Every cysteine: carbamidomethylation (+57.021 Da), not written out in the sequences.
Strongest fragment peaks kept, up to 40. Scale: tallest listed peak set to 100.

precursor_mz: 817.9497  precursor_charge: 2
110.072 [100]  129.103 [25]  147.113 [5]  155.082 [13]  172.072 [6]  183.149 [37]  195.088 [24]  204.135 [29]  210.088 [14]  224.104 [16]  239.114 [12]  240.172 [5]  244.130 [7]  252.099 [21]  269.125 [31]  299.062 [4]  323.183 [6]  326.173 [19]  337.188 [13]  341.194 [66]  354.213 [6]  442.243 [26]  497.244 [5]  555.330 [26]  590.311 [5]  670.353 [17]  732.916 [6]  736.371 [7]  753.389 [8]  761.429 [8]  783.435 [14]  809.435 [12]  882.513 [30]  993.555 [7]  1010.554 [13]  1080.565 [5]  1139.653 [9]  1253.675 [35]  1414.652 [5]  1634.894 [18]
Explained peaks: {"110.072": "H immonium", "341.194": "y(3)", "1253.675": "y(11)", "269.125": "b(3)", "882.513": "y(8)", "204.135": "y(2)", "555.330": "y(5)", "442.243": "y(4)", "129.103": "y(1)-H2O", "195.088": "internal-HG", "252.099": "b(3)-NH3", "326.173": "internal-PID", "1634.894": "precursor", "670.353": "y(6)", "783.435": "y(7)", "1010.554": "y(9)", "155.082": "internal-GP", "239.114": "internal-TH", "809.435": "precursor-NH3 2+", "753.389": "b(7)", "993.555": "y(9)-NH3", "244.130": "internal-DK", "736.371": "b(7)-NH3", "172.072": "b(2)", "323.183": "y(3)-H2O", "147.113": "y(1)", "1080.565": "b(10)", "497.244": "b(5)"}
Top hit: NGPIDKQVLDLTHGK
Confidence: confident
Modified residues: none
Chemical formula: C71H119N21O23
Mass error: +3.7 ppm
Explained intensity: 82%
Bonds covered: 13 of 14
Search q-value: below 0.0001
Measured neutral mass: 1633.885 Da
Order taken from the database: N1-G2

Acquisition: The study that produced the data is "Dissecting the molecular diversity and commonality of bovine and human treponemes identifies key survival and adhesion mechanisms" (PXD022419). Sample details: material: cell pellet. Enzyme used for proteolysis: trypsin. Analysis was carried out on Q Exactive.